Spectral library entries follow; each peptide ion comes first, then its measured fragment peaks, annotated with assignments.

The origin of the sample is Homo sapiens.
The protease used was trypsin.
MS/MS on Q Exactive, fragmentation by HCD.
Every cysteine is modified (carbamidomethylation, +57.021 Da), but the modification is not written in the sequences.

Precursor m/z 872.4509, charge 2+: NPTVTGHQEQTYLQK
129.104 = 0.48 "y1-H2O";
130.087 = 0.20 "y1-NH3";
136.077 = 0.38 "imm Y";
147.113 = 0.36 "y1";
175.120 = 0.14;
184.110 = 0.17 "a2";
195.078 = 0.14 "b2-NH3";
212.105 = 0.67 "b2";
240.139 = 0.16;
257.165 = 0.35 "y2-H2O";
258.149 = 0.56 "y2-NH3";
275.172 = 0.52 "y2";
295.144 = 0.84 "b3-H2O";
296.135 = 0.17 "internal-TGH";
313.154 = 0.28 "b3";
376.203 = 0.34;
388.259 = 0.43 "y3";
394.212 = 0.46 "b4-H2O";
395.207 = 0.18 "internal-VTGH";
513.268 = 0.14 "b5";
551.321 = 0.20 "y4";
588.284 = 0.34 "b11-H2O++";
588.777 = 0.21 "b11-NH3++";
597.289 = 0.21 "b11++";
652.362 = 0.15 "y5";
666.837 = 0.15 "y11++";
679.333 = 0.14;
707.355 = 0.19 "b7";
757.869 = 0.20 "y13-H2O++";
758.410 = 0.25;
766.898 = 0.28 "y13++";
780.411 = 0.16 "y6";
806.904 = 0.15 "y14-NH3++";
808.389 = 0.16;
815.420 = 0.50 "y14++";
816.407 = 0.15;
820.346 = 0.18;
835.405 = 0.17 "b8";
854.410 = 0.14;
855.394 = 0.29;
863.450 = 0.55 "p-H2O++";
863.922 = 0.81 "p-NH3++";
864.907 = 0.19;
909.460 = 0.20 "y7";
964.478 = 0.22;
1037.504 = 0.29;
1058.488 = 0.15;
1092.495 = 0.26 "b10";
1174.601 = 0.27 "y9";
1175.573 = 0.31 "b11-H2O";
1176.539 = 0.16 "b11-NH3";
1186.534 = 0.14;
1193.570 = 0.21 "b11";
1194.548 = 0.14;
1231.625 = 0.61 "y10";
1232.593 = 0.30;
1332.678 = 1.00 "y11";
1338.583 = 0.14 "b12-H2O";
1356.635 = 0.30 "b12";
1357.612 = 0.19;
1431.763 = 0.27;
1432.689 = 0.23;
1469.690 = 0.31 "b13";
1532.754 = 0.16 "y13"
Confidence in the match: secure

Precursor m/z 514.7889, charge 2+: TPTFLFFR
72.082 = 0.26;
73.066 = 0.13;
74.061 = 0.10 "a1";
75.045 = 0.07;
84.045 = 0.09;
84.082 = 0.10;
86.097 = 1.00 "imm L/I";
88.041 = 0.06;
101.072 = 0.04;
102.056 = 0.06;
110.073 = 0.09;
111.931 = 0.05;
120.082 = 0.21 "imm F";
129.103 = 0.12;
130.088 = 0.08;
131.071 = 0.08;
136.077 = 0.11;
147.109 = 0.15;
147.691 = 0.04;
149.082 = 0.05;
159.094 = 0.07;
169.135 = 0.09;
171.116 = 0.19 "a2";
175.122 = 0.11 "y1";
197.129 = 0.06;
199.108 = 0.19 "b2";
200.142 = 0.10;
201.126 = 0.10;
227.107 = 0.06;
228.139 = 0.06;
229.123 = 0.05;
235.117 = 0.05;
300.954 = 0.08;
327.204 = 0.04;
329.150 = 0.05;
402.249 = 0.05;
469.259 = 0.06 "y3";
582.351 = 0.11 "y4";
619.382 = 0.07;
685.406 = 0.04;
729.408 = 0.13 "y5";
751.375 = 0.04;
801.520 = 0.05;
802.491 = 0.07;
830.469 = 0.17 "y6";
931.551 = 0.08
Confidence in the match: secure

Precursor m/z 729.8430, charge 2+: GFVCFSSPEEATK
102.056 = 0.12 "imm E";
110.073 = 0.23;
117.103 = 0.14;
120.082 = 0.39 "imm F";
129.104 = 0.48 "y1-H2O";
130.087 = 0.12 "y1-NH3";
133.045 = 0.22 "imm C(cam)";
136.077 = 0.22;
147.115 = 0.36 "y1";
175.121 = 0.37;
177.104 = 0.45 "a2";
185.167 = 0.11;
201.126 = 0.12;
204.137 = 0.39;
205.100 = 0.82 "b2";
215.142 = 0.20;
226.158 = 0.12;
228.137 = 0.15;
229.121 = 0.12;
243.136 = 0.15;
248.164 = 0.10 "y2";
259.148 = 0.12;
260.109 = 0.28 "internal-VC";
260.200 = 0.09;
280.115 = 0.24 "internal-CF-CO";
288.136 = 0.10;
304.168 = 0.30 "b3";
308.110 = 0.10 "internal-CF";
319.174 = 0.16;
321.196 = 0.10;
356.221 = 0.17;
357.237 = 0.18;
365.134 = 0.12;
427.190 = 0.16 "internal-PEEA";
448.243 = 0.13 "y4";
470.302 = 0.18;
569.261 = 0.11;
573.289 = 0.12;
578.259 = 0.12 "y10++";
599.261 = 0.09;
630.311 = 0.11;
674.343 = 0.56 "y6";
675.332 = 0.19;
697.414 = 0.09;
701.373 = 0.11;
711.384 = 0.19;
712.391 = 0.26;
713.368 = 0.11;
720.345 = 0.13;
721.853 = 0.15;
722.350 = 0.16;
761.376 = 0.36 "y7";
762.369 = 0.11;
832.443 = 0.16;
848.409 = 1.00 "y8";
886.551 = 0.45;
887.527 = 0.14;
987.565 = 0.14;
995.482 = 0.84 "y9";
996.472 = 0.33;
1016.538 = 0.12;
1033.515 = 0.09;
1155.519 = 0.70 "y10";
1156.495 = 0.33
Confidence in the match: secure

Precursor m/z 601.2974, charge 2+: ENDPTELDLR
84.046 = 0.25 "imm E-H2O";
84.082 = 0.38;
86.098 = 1.00 "imm L/I";
87.057 = 0.12 "imm N";
88.040 = 0.11 "imm D";
101.072 = 0.17;
102.056 = 0.26 "a1";
110.073 = 0.16;
120.082 = 0.25;
129.104 = 0.84;
130.088 = 0.15;
136.077 = 0.28;
147.115 = 0.28;
175.121 = 0.26 "y1";
183.117 = 0.08;
183.153 = 0.11;
186.127 = 0.07;
187.111 = 0.07;
199.075 = 0.10;
200.143 = 0.29;
201.124 = 0.14;
215.145 = 0.07;
217.084 = 0.12;
226.083 = 0.30 "b2-H2O";
228.138 = 0.17;
229.124 = 0.10;
230.082 = 0.07;
244.091 = 0.29;
261.159 = 0.16;
284.145 = 0.06;
288.207 = 0.40 "y2";
301.122 = 0.08;
323.145 = 0.07;
342.201 = 0.08;
355.127 = 0.28;
357.198 = 0.07;
375.203 = 0.11;
403.238 = 0.07 "y3";
416.194 = 0.09;
422.242 = 0.10 "y7++";
487.249 = 0.09;
488.284 = 0.13;
516.326 = 0.08 "y4";
582.297 = 0.08;
583.295 = 0.16;
584.336 = 0.17;
591.835 = 0.28;
592.828 = 0.09;
616.314 = 0.07;
617.325 = 0.06;
624.343 = 0.07;
645.363 = 0.09 "y5";
689.372 = 0.12;
695.386 = 0.07;
713.422 = 0.07;
716.399 = 0.22;
717.416 = 0.07;
746.416 = 0.11 "y6";
802.451 = 0.10;
843.466 = 0.29 "y7";
844.484 = 0.20;
958.494 = 0.10 "y8";
959.529 = 0.07;
1084.593 = 0.06
Confidence in the match: secure